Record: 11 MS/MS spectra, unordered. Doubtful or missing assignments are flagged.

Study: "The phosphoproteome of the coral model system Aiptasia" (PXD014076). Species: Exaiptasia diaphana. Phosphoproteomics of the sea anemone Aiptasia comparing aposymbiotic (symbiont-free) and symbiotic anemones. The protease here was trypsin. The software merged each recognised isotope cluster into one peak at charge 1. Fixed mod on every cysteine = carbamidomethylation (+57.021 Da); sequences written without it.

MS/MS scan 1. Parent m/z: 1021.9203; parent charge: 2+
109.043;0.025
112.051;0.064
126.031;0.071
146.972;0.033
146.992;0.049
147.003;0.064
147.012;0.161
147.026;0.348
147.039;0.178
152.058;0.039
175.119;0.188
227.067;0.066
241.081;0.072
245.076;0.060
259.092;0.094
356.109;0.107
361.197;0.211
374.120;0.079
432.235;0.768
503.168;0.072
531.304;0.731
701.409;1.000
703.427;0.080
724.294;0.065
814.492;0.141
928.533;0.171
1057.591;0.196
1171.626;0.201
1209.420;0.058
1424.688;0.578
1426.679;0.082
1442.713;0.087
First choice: EDEES[Phospho]SDNENIGIVAWR
Probability: 0.55
Competing matches: EDEESS[Phospho]DNENIGIVAWR (prob. 0.40)
Annotated peaks, taking the likeliest candidate:
y1: 175.119
b2-18: 227.067
internal-EE-18: 241.081
b2: 245.076
internal-EE: 259.092
b3-18: 356.109
y2: 361.197
b3: 374.120
y3: 432.235
b4: 503.168
y4: 531.304
y6: 701.409
y7: 814.492
y8: 928.533
y9: 1057.591
y10: 1171.626
y13-98: 1442.713

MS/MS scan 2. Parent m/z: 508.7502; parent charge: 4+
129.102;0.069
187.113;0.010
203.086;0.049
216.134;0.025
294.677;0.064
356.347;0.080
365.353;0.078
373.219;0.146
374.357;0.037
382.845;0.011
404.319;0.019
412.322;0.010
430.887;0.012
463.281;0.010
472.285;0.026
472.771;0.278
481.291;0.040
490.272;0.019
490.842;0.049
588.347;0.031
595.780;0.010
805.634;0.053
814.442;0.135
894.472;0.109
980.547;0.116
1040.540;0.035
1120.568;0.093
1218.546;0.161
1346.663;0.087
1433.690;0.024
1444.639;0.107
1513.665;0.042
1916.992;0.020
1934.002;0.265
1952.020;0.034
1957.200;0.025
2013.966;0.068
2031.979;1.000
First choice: GRQPMRVS[Phospho]PEPESKPTR
Probability: 0.90
Competing matches: nothing close
Annotated peaks:
y3(2+): 187.113
y5(2+): 294.677
y3: 373.219
y5: 588.347
y7: 814.442
b8-98: 894.472
y9: 1040.540
b10-98: 1120.568
b10: 1218.546
b12-98: 1346.663
b13-98: 1433.690
b12: 1444.639
b13-18: 1513.665
p: 2031.979

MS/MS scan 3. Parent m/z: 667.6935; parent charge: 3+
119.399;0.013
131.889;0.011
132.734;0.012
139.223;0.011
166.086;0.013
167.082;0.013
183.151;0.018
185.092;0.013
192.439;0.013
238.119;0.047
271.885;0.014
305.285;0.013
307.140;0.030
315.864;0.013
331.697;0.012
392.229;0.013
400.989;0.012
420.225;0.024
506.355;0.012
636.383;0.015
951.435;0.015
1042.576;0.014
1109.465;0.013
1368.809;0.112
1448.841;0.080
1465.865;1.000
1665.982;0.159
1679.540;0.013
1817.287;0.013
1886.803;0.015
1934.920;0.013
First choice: S[Phospho]APSIPPLVSPVRPGPPPR
Probability: 0.60
Competing matches: nothing close
Annotated peaks:
internal-PS-18: 167.082
internal-PS: 185.092
b3-98: 238.119
y12(2+): 636.383
y10-17: 1042.576
y13: 1368.809
y14-17: 1448.841
y14: 1465.865
y16: 1665.982

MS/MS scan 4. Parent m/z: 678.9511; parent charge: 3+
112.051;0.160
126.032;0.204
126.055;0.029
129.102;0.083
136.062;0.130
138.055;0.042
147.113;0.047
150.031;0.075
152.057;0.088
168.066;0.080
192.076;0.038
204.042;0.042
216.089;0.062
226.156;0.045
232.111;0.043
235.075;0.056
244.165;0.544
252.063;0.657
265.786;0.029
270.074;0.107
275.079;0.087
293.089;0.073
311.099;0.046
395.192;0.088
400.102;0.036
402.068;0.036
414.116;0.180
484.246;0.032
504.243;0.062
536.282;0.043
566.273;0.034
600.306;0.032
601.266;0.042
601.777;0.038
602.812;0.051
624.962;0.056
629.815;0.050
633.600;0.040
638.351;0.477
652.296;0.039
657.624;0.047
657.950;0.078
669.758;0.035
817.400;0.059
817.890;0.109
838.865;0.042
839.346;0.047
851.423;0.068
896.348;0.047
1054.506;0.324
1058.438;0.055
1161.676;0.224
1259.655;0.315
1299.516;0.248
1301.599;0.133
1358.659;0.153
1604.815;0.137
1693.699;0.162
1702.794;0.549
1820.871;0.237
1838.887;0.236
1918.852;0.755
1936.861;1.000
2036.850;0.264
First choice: M[Oxidation]SS[Phospho]FGKPNDRT[Phospho]PPAEPK
Probability: 0.85
Competing matches: M[Oxidation]S[Phospho]SFGKPNDRT[Phospho]PPAEPK (prob. 0.05)
Annotated peaks, taking the likeliest candidate:
y1-18: 129.102
y1: 147.113
y2-18: 226.156
b2: 235.075
y2: 244.165
internal-PPAE: 395.192
b3: 402.068
y6: 638.351
y14(2+): 817.400
b15(2+): 896.348
b11-98: 1299.516
y11: 1301.599
b15-98: 1693.699
y15-98: 1702.794

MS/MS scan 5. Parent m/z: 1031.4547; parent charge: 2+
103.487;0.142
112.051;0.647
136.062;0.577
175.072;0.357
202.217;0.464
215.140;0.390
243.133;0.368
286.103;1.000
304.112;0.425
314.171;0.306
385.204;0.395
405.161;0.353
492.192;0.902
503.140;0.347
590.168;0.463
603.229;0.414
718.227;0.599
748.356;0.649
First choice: ELAAYEALQNQIQSTESS[Phospho]
Probability: 0.80
Competing matches: ELAAYEALQNQIQSTES[Phospho]S (prob. 0.15)
Annotated peaks, taking the likeliest candidate:
y2-98: 175.072
a2: 215.140
b2: 243.133
y3-98: 304.112
b3: 314.171
b4: 385.204
y4-98: 405.161
y5-98: 492.192
y4: 503.140
y5: 590.168
y6: 718.227
b7: 748.356

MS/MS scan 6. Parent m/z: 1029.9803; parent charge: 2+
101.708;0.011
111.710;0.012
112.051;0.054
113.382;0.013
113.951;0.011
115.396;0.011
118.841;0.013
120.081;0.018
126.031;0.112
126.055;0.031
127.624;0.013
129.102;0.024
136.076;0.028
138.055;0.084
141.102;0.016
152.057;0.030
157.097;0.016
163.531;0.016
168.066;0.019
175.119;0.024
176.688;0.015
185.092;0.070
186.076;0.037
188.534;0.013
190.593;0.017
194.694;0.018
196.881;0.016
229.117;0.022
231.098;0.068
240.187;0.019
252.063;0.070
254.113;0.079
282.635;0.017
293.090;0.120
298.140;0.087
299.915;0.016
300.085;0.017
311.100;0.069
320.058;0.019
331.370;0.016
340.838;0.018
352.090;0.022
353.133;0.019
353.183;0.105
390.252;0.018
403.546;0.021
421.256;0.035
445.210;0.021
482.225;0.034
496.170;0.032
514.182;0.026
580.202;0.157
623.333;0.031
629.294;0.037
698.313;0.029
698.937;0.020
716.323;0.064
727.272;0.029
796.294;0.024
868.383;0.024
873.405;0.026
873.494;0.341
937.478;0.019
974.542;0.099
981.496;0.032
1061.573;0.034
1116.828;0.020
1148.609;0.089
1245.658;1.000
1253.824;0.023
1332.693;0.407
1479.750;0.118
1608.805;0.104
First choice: SPS[Phospho]VEFSPSSTPQVQFVR
Probability: 0.95
Competing matches: nothing close
Annotated peaks:
imm. F: 120.081
a2: 157.097
y1: 175.119
b2: 185.092
internal-VE: 229.117
b3-98: 254.113
b3: 352.090
b4-98: 353.183
y3: 421.256
b5-98: 482.225
b5: 580.202
y11(2+): 623.333
b6-98: 629.294
b7-98: 716.323
b6: 727.272
b7-18: 796.294
y7: 873.494
y17-98(2+): 937.478
y8: 974.542
y9: 1061.573
y10: 1148.609
y11: 1245.658
y12: 1332.693
y13: 1479.750
y14: 1608.805

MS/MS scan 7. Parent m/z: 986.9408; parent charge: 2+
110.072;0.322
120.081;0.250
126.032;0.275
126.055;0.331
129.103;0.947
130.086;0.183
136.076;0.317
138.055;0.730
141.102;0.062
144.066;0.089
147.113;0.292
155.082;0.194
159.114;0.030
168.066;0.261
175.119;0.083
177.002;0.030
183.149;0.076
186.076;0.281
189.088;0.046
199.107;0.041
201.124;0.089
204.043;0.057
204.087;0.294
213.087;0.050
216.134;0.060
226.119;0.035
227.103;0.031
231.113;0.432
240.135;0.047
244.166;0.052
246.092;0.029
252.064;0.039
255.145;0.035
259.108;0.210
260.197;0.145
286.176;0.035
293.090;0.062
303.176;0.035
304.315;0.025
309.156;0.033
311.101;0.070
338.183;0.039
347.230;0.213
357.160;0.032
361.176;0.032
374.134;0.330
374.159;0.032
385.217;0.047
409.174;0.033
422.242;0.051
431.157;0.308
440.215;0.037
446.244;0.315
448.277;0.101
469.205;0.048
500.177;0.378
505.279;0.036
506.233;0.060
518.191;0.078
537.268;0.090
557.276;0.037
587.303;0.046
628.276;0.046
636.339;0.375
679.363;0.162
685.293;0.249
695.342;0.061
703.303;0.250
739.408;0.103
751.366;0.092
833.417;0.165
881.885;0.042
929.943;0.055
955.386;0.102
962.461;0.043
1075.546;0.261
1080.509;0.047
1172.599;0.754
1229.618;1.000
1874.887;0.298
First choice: [Acetyl]-S[Phospho]FDGSKGPPNIDGMTSLK
Probability: 0.99
Competing matches: nothing close
Annotated peaks:
imm. F: 120.081
y1-18: 129.103
y1-17: 130.086
y1: 147.113
b2-98: 259.108
y2: 260.197
internal-PPN: 309.156
y3: 347.230
b3-98: 374.134
internal-PPNI: 422.242
b4-98: 431.157
internal-PNID: 440.215
y4: 448.277
b10-98(2+): 506.233
b5-98: 518.191
internal-PPNID: 537.268
internal-PNIDGM: 628.276
y6: 636.339
y13(2+): 679.363
b7-98: 703.303
y7: 751.366
y10: 1075.546
y11: 1172.599
y12: 1229.618

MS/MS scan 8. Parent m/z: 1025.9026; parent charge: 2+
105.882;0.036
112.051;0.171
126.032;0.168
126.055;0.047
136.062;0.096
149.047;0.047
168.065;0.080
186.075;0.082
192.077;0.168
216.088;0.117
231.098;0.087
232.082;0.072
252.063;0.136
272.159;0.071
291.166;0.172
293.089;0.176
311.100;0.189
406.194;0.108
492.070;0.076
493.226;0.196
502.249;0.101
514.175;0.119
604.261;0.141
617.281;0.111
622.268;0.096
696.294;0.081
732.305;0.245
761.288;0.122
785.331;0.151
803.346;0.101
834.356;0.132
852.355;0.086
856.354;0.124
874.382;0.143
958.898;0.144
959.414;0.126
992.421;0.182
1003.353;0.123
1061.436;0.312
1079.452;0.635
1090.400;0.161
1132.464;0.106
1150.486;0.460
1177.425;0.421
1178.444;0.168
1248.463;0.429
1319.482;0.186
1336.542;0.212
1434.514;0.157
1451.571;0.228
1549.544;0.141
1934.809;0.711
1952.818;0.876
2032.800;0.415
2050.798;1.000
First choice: IGTTEDDAASSAT[Phospho]EESDSGK
Probability: 0.80
Competing matches: IGTTEDDAASS[Phospho]ATEESDSGK (prob. 0.20)
Annotated peaks, taking the likeliest candidate:
internal-TE: 231.098
b3: 272.159
y3: 291.166
y4: 406.194
y5: 493.226
b5: 502.249
y6-18: 604.261
b6: 617.281
y6: 622.268
b7: 732.305
b8-18: 785.331
b8: 803.346
y8-98: 834.356
b9-18: 856.354
b9: 874.382
y10-98: 992.421
y9: 1003.353
y11-98: 1079.452
y10: 1090.400
y12-98: 1150.486
y11: 1177.425
y12: 1248.463
y13: 1319.482
y14-98: 1336.542
y14: 1434.514
y15-98: 1451.571
y15: 1549.544
p: 2050.798

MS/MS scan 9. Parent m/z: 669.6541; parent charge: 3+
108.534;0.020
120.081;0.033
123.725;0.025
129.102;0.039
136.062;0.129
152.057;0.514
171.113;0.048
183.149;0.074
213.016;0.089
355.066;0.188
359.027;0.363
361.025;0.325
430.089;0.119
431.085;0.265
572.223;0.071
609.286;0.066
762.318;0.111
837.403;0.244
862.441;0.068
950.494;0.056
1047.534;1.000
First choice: KHS[Phospho]ITDPTPIDLFEADK
Probability: 0.65
Competing matches: KHSIT[Phospho]DPTPIDLFEADK (prob. 0.20)
Annotated peaks, taking the likeliest candidate:
imm. F: 120.081
y1-18: 129.102
y5: 609.286
b6: 762.318
y7: 837.403
b8-98: 862.441
y8: 950.494
y9: 1047.534

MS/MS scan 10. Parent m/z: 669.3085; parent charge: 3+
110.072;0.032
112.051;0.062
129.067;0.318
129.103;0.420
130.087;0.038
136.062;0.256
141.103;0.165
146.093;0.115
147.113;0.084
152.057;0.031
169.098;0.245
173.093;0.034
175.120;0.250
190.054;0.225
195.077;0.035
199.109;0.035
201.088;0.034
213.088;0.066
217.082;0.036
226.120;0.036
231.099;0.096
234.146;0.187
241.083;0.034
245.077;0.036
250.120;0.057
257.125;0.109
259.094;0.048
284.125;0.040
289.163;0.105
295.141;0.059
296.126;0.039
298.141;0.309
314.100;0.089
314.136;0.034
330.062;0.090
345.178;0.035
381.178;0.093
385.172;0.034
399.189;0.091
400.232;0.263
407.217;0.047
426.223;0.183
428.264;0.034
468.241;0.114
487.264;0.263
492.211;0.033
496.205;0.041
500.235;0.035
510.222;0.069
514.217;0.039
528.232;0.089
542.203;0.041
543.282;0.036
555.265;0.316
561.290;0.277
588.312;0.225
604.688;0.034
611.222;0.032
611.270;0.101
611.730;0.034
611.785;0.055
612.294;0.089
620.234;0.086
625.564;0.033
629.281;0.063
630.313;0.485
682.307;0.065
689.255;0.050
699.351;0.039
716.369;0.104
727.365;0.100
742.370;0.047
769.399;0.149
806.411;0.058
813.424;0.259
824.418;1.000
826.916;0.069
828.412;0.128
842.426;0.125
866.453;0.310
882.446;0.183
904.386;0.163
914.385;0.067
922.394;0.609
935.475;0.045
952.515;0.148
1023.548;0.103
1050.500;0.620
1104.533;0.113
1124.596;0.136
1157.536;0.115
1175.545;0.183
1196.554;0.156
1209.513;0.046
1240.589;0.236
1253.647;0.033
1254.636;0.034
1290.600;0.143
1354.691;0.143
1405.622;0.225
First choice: GAQPAETETAKPPS[Phospho]PTESK
Probability: 0.99
Competing matches: nothing close
Annotated peaks:
b2: 129.067
y1-18: 129.103
y1-17: 130.087
y1: 147.113
y3-18(2+): 173.093
y2: 234.146
b3: 257.125
internal-PAE: 298.141
y3-18: 345.178
internal-PAET: 399.189
internal-PAETE: 528.232
y5-18: 543.282
y5: 561.290
internal-PAETET: 629.281
y6-98: 630.313
internal-PPS[Phospho]PTE: 689.255
y7-98: 727.365
y14-98(2+): 742.370
y8-98: 824.418
y8-18: 904.386
y8: 922.394
y9-98: 952.515
y10-98: 1023.548
y9: 1050.500
y11-98: 1124.596
y12-98: 1253.647
y13-98: 1354.691

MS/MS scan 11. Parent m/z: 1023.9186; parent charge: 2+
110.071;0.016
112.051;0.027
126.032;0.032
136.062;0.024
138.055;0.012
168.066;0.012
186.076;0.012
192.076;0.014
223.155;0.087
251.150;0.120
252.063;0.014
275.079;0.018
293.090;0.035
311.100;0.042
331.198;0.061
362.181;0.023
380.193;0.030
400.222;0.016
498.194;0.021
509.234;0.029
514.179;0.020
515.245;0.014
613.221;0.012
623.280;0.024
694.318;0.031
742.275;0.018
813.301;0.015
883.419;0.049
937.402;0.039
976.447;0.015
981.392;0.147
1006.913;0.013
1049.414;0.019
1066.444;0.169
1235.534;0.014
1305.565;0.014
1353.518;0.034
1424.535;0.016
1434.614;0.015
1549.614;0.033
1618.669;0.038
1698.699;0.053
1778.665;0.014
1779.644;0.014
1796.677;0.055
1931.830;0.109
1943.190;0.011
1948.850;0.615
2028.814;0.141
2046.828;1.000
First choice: HIEENANEEPAAEDS[Phospho]PSK
Probability: 0.98
Competing matches: nothing close
Annotated peaks:
imm. H: 110.071
a2: 223.155
b2: 251.150
y3: 331.198
b3-18: 362.181
b3: 380.193
y4-98: 400.222
y4: 498.194
b4: 509.234
y5-98: 515.245
y5: 613.221
b5: 623.280
b6: 694.318
y6: 742.275
y7: 813.301
y9-98: 883.419
b8: 937.402
y9: 981.392
b9-17: 1049.414
b9: 1066.444
b12: 1305.565
y12: 1353.518
y13: 1424.535
b13: 1434.614
b15-98: 1618.669
y16-98: 1698.699
y16-18: 1778.665
y16-17: 1779.644
y16: 1796.677
p: 2046.828